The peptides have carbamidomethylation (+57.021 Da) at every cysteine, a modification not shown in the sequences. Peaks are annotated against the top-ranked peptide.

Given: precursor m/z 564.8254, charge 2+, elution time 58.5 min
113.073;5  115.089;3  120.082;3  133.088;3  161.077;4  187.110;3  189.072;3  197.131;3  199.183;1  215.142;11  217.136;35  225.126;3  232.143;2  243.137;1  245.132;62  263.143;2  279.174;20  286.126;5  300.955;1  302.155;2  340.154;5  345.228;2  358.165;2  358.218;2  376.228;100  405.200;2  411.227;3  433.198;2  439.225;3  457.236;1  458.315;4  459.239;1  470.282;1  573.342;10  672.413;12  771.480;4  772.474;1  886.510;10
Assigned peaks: 232.143: y2 +GR, 345.228: y3 +L, 458.315: y4 +L, 573.342: y5 +D, 672.413: y6 +V, 771.480: y7 +V, 886.510: y8 +D, 243.137: b2 +EI, 358.165: b3 +D, 457.236: b4 +V, 225.126: b2-H2O, 340.154: b3-H2O, 439.225: b4-H2O, 215.142: a2
Top candidate: EIDVVDLLGR - almost certain
Modifications: none
Precursor error: +15.6 ppm
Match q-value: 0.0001
Neutral mass: 1127.636 Da
Residues the ladder does not order: E1-I2, G9-R10

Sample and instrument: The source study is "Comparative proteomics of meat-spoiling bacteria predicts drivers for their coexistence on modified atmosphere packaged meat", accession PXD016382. Sample conditions: material: bacterial cells; medium: meat simulation medium; time: exponential growth phase. Protein digestion was performed with trypsin. Acquisition: HCD on Q Exactive HF-X.